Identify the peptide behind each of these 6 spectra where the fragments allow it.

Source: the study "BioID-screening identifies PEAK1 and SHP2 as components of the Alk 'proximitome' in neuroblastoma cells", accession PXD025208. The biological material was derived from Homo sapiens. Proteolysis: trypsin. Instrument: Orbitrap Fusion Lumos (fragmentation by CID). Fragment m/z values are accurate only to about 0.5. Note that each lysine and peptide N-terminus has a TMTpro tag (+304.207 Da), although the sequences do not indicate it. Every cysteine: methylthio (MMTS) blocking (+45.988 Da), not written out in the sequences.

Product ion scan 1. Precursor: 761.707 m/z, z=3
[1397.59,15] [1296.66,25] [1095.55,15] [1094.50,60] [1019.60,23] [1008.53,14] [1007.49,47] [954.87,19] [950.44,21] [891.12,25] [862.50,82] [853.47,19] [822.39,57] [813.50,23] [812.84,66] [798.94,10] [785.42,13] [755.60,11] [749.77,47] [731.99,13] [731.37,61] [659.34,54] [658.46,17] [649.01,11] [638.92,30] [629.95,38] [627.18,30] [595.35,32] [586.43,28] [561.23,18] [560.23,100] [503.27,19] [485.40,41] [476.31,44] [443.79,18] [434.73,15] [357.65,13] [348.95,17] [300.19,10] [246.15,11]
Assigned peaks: nothing assigned
What it could be: unknown

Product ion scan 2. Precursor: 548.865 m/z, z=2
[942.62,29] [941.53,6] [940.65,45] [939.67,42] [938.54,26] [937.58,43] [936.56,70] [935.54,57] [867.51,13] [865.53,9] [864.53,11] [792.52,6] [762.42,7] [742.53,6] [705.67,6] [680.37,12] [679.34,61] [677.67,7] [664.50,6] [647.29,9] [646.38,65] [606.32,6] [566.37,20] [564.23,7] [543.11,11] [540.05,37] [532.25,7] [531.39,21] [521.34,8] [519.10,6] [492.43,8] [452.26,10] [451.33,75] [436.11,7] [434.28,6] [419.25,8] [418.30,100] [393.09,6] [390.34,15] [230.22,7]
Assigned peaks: nothing assigned
What it could be: unassigned

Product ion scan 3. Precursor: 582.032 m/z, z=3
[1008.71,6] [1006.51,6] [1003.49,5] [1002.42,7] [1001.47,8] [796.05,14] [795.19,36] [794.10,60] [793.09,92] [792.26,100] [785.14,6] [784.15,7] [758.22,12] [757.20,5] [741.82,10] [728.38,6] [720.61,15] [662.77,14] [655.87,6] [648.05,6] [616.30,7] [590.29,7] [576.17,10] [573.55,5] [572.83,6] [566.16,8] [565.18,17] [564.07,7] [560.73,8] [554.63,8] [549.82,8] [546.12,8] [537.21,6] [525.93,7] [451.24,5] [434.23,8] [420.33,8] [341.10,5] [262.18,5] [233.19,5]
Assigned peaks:
m/z 434.23: b1
m/z 451.24: y1
m/z 525.93: b4^2
m/z 564.07: y4^2
m/z 565.18: y2
m/z 566.16: y2+i
m/z 576.17: precursor-H2O^3
m/z 655.87: y6^2
What it could be:
1. EALKENK (likely)

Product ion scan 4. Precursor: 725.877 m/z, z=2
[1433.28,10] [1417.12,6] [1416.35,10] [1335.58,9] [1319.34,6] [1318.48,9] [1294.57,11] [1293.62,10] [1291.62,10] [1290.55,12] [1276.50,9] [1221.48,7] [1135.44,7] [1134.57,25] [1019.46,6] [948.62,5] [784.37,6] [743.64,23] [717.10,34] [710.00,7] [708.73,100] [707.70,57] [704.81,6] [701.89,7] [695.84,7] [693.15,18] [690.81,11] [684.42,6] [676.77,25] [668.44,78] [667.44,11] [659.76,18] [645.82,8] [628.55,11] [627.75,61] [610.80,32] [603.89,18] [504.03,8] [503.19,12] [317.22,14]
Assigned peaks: nothing assigned
What it could be: no peptide assigned

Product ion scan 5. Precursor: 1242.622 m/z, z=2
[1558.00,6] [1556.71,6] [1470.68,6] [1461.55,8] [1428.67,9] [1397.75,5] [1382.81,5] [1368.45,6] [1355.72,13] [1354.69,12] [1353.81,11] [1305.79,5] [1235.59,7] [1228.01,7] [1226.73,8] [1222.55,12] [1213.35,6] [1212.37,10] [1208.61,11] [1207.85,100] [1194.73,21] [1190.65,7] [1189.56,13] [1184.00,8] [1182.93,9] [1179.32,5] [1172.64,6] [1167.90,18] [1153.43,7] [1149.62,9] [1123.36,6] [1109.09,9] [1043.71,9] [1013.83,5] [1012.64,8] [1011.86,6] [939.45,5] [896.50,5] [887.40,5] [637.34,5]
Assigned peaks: nothing assigned
What it could be: no reliable match

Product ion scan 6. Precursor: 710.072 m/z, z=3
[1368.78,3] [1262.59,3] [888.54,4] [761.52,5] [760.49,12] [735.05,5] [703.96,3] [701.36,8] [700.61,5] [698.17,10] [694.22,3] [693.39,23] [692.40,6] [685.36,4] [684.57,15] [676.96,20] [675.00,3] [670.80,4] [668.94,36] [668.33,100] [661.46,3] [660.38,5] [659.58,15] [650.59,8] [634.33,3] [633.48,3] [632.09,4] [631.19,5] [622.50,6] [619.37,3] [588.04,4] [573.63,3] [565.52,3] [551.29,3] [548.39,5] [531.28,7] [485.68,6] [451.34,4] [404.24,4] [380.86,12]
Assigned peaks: nothing assigned
What it could be: not identified